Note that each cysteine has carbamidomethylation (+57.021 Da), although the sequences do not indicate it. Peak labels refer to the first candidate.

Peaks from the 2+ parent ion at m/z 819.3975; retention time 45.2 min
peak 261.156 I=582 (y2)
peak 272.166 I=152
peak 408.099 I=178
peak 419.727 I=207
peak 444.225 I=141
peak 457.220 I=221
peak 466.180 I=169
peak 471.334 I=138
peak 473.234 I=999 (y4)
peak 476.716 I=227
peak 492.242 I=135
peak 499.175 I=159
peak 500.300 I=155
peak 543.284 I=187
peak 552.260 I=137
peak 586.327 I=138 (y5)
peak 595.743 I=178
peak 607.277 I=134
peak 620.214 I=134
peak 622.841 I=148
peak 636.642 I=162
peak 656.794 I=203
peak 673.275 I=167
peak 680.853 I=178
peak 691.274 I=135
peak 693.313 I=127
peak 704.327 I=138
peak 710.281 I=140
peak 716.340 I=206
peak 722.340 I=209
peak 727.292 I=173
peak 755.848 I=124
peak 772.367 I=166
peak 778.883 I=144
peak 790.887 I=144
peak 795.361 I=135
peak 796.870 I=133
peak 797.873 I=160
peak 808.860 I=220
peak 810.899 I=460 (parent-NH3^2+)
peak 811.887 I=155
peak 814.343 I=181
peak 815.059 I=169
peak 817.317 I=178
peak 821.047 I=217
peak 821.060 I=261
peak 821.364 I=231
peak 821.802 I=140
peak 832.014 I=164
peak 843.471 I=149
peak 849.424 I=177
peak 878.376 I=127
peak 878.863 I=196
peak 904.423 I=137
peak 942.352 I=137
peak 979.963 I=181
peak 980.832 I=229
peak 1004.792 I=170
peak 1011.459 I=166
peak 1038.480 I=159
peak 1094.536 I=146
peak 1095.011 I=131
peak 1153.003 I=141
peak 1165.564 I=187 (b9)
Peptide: KPNCFELYIPDNK
Certainty: very likely, 90%
Runners-up: n/a
Chemical formula: C74H112N18O22S | Monoisotopic mass: 1636.7919 Da | Precursor mass error: -7.0 ppm | Intensity explained: 19% | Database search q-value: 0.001 | Taxon: Homo sapiens | Precursor neutral mass: 1636.780 Da | Order not fixed by the main ion series: K1-Y8, P10-D11, N12-K13

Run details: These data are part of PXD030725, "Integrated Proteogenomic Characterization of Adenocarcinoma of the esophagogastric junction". This sample is of Homo sapiens origin. Sample conditions: material: esophagogastric junction tissue. Cleaved with trypsin. Measurements were performed with autoflex as the instrument.